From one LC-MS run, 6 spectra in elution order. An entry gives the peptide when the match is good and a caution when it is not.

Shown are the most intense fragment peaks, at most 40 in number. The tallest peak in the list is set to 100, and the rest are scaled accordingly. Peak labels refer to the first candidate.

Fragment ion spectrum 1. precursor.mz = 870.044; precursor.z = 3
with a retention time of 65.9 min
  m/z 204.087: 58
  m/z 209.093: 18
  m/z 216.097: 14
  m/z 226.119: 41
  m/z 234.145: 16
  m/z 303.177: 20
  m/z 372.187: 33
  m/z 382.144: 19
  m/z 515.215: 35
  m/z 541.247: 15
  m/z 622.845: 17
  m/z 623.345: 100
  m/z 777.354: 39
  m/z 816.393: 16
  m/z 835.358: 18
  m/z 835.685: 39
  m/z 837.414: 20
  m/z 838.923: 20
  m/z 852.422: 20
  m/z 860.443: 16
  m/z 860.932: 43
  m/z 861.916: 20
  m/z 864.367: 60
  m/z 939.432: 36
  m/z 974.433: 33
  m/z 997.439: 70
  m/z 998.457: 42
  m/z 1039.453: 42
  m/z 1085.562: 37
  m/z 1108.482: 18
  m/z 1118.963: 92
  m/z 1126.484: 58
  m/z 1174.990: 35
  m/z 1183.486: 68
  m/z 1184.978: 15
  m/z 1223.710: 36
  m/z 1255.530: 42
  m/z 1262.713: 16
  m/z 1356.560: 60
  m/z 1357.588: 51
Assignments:
* 226.119 = b2-NH3
* 234.145 = y2
* 372.187 = b3
* 541.247 = y4
* 864.367 = prec-NH3 3+
* 974.433 = y16 2+
* 1118.963 = y18 2+
* 1183.486 = y19 2+
Candidate: NKEC[Carbamidomethyl]EAFIC[Carbamidomethyl]NC[Carbamidomethyl]DRN[Deamidated]AAIC[Carbamidomethyl]FSK
Assignment confidence: 55%
Other contenders: NKEC[Carbamidomethyl]EAFIC[Carbamidomethyl]N[Deamidated]C[Carbamidomethyl]DRNAAIC[Carbamidomethyl]FSK (20%)
The fragments leave the site open.

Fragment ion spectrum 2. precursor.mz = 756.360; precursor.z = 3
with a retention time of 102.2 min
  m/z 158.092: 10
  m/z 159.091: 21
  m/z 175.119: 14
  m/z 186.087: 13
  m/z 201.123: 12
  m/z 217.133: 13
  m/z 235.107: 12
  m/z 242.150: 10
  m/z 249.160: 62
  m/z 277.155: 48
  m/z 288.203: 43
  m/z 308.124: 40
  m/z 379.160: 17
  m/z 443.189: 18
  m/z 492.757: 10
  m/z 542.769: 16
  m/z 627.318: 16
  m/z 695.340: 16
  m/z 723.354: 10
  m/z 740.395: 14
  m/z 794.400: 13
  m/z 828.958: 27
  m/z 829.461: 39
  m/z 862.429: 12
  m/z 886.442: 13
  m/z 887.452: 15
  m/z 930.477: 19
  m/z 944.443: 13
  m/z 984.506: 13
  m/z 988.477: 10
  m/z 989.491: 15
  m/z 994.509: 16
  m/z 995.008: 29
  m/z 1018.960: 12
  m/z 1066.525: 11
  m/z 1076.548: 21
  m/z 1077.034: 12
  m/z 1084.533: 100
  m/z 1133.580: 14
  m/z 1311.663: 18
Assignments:
* 159.091 = imm(W)
* 308.124 = b3
* 379.160 = b4
* 542.769 = y9 2+
* 944.443 = y15 2+
* 1066.525 = y9-H2O
* 1084.533 = y9
* 1311.663 = y11
Candidate: SGYAFDWQNLPTYTEMSKK isolated at M+1
Assignment confidence: 90%

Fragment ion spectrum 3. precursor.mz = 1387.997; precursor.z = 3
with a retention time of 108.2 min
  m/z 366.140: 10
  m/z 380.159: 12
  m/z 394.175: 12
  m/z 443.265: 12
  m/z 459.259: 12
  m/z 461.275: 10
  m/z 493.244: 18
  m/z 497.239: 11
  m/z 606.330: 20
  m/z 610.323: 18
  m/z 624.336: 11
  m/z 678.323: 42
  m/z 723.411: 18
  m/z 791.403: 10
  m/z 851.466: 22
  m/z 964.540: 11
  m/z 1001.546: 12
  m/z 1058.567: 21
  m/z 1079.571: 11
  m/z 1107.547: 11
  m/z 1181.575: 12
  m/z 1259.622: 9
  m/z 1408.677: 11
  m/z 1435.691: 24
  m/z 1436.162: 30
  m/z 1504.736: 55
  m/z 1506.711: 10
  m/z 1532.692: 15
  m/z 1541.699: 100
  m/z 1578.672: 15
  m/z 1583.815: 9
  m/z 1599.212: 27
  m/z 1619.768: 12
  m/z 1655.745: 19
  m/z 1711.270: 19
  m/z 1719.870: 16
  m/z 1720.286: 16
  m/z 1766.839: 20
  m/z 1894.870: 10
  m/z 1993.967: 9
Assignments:
* 394.175 = y3
* 443.265 = b4-H2O
* 461.275 = b4
* 493.244 = y4
* 497.239 = int FSYV
* 606.330 = b5-H2O
* 624.336 = b5
* 678.323 = y6
* 723.411 = b6
* 791.403 = y7
* 851.466 = b7
* 964.540 = b8
* 1001.546 = y9
* 1058.567 = y10
* 1079.571 = b9
* 1259.622 = y12
* 1435.691 = b13
* 1504.736 = y15
* 1532.692 = y29-H2O 2+
* 1541.699 = y29 2+
* 1599.212 = y30 2+
* 1619.768 = y16
* 1655.745 = y31 2+
* 1711.270 = y32-NH3 2+
* 1766.839 = y17
* 1993.967 = y19
Candidate: IIFSYVQLDPDGSC[Carbamidomethyl]ESENIKVFDGTSSNGPLLGQVC[Carbamidomethyl]SK isolated at M+1
Assignment confidence: 90%
From protein: CUB and zona pellucida-like domain-containing protein 1 (CUZD1, Q86UP6)

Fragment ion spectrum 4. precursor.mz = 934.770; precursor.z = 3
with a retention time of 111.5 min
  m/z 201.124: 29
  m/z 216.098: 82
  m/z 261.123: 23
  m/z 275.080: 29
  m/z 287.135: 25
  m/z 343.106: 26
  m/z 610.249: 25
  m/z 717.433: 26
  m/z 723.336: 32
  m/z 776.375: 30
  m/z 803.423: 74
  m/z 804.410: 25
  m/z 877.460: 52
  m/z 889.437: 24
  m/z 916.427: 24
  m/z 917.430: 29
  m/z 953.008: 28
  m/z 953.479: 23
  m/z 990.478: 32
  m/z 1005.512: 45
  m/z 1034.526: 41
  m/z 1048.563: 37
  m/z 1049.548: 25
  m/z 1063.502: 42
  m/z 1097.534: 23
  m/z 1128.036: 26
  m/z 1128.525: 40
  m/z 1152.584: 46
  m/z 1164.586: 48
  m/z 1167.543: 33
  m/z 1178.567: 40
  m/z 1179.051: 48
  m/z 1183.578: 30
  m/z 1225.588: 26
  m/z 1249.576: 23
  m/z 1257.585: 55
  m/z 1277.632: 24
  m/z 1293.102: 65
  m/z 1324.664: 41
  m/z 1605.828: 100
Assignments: none
Candidate: not identified

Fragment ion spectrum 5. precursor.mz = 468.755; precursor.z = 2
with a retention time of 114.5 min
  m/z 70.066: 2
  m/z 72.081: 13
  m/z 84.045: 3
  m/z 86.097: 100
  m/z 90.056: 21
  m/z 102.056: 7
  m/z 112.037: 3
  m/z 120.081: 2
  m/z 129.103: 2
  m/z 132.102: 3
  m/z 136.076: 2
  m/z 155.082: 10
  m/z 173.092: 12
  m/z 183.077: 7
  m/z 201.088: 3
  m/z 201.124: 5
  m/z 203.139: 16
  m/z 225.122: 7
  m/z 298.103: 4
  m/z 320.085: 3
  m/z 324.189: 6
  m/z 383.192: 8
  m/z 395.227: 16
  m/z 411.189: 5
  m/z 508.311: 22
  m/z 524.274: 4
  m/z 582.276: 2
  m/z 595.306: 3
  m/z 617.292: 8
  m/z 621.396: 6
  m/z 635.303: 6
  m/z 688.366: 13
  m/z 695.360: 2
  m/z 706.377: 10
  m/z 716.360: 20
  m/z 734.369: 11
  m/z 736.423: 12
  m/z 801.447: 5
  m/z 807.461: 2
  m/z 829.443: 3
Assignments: none
Candidate: no reliable match

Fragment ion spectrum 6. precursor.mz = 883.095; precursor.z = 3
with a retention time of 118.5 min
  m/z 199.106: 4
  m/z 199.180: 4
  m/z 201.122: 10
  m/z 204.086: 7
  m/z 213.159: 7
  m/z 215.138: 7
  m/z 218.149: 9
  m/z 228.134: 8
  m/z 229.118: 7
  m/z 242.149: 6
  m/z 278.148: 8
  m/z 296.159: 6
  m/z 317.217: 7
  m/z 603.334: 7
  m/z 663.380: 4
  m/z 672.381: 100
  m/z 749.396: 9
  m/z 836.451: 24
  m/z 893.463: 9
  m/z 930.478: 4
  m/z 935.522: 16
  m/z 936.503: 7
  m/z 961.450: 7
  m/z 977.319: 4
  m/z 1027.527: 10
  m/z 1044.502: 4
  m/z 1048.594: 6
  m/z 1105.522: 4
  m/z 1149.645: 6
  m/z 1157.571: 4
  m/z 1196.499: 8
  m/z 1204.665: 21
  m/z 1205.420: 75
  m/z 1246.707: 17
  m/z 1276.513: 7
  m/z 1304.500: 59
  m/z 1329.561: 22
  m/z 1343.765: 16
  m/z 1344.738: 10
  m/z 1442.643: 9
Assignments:
* 199.106 = int PT
* 201.122 = y2-NH3
* 213.159 = int LV
* 215.138 = int TL
* 218.149 = y2
* 229.118 = int ID
* 278.148 = int PPT-H2O
* 296.159 = int PPT
* 317.217 = y3
* 663.380 = y13-H2O 2+
* 672.381 = y13 2+
* 836.451 = y8
* 935.522 = y9
* 977.319 = b9
* 1048.594 = y10
* 1149.645 = y11
* 1157.571 = y22 2+
* 1205.420 = b11
* 1246.707 = y12
* 1276.513 = a12
* 1304.500 = b12
* 1343.765 = y13
Candidate: DSMSGTFNDIDVPPTLVSFAVDVAK with a sodium ion in place of a proton (+21.982 Da) (unlocalised)
Assignment confidence: 40%

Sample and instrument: Digestion protease: trypsin.